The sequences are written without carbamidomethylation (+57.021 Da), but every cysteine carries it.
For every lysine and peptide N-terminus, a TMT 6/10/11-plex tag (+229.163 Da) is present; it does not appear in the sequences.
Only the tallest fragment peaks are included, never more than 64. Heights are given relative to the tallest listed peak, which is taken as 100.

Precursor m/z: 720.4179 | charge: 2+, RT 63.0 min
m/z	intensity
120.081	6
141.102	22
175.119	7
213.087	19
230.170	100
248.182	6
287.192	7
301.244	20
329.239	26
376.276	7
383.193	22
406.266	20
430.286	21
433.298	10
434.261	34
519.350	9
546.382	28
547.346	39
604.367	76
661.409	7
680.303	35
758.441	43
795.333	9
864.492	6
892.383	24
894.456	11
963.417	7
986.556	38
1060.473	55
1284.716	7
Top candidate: VTFAMDIGK, almost certain
Modifications: only the fixed ones; Formula: C60[13C]8H112N12[15N]2O17S; Precursor error: -3.3 ppm; Intensity explained: 33%; Backbone bonds with an ion: 6 of 8; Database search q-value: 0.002; Species: Danio rerio
Peak annotations: 120.081: imm. F | 230.170: whole tag | 301.244: a1 | 329.239: b1 | 376.276: y1 | 430.286: b2 | 433.298: y2 | 546.382: y3 | 661.409: y4 | 894.456: b6

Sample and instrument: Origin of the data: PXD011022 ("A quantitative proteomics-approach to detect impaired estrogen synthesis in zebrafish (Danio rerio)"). In terms of species, the sample is from Danio rerio. Conditions of this sample: material: liver; time: 21 days exposure. Digestion of the proteins employed trypsin. Acquired on Q Exactive.